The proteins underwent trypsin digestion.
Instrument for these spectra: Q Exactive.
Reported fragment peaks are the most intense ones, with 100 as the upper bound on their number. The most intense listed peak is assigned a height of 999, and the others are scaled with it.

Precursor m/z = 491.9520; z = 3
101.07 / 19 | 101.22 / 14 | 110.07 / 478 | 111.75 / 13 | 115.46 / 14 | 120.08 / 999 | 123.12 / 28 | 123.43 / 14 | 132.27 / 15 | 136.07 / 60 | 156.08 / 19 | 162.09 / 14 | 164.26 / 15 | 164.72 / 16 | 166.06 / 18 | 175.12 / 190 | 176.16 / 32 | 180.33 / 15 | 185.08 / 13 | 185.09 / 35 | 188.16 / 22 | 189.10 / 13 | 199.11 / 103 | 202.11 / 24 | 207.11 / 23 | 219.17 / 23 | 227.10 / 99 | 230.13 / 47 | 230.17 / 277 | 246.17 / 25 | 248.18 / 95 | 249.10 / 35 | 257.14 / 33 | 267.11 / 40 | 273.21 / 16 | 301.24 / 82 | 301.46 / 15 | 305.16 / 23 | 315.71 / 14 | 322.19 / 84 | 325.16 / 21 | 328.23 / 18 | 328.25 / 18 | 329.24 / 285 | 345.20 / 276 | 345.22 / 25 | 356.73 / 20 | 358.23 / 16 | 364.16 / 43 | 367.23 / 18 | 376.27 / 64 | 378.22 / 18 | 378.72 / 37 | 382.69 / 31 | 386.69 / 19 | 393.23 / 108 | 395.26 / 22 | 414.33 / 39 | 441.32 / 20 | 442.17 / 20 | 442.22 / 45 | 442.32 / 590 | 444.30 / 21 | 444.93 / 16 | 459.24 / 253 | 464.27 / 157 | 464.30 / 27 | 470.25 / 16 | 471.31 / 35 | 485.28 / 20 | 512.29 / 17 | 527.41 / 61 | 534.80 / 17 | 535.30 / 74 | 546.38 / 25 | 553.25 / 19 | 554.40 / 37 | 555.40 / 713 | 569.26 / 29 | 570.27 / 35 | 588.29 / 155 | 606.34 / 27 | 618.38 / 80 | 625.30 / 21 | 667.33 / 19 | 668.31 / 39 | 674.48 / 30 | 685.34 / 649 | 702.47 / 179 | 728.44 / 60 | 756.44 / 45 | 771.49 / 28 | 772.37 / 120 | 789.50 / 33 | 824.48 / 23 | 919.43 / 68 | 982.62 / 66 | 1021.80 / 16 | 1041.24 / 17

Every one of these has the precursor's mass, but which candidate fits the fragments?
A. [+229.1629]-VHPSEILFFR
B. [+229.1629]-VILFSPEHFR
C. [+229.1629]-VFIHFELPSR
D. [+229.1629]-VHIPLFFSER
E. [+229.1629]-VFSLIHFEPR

Which one? B, [+229.1629]-VILFSPEHFR.

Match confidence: almost certain
Assignments:
110.07 imm H
120.08 imm F
175.12 y1
185.09 int SP
199.11 int PE-CO
227.10 int PE
230.13 y3 2+
230.17 tag ion
249.10 int EH-H2O
267.11 int EH
301.24 a1
305.16 y2-NH3
322.19 y2
329.24 b1
364.16 int PEH
386.69 y6 2+
414.33 a2
442.22 y3-NH3
442.32 b2
459.24 y3
527.41 a3
555.40 b3
570.27 y4-H2O
588.29 y4
667.33 y5-H2O
668.31 y5-NH3
674.48 a4
685.34 y5
702.47 b4
771.49 b5-H2O
772.37 y6
789.50 b5
919.43 y7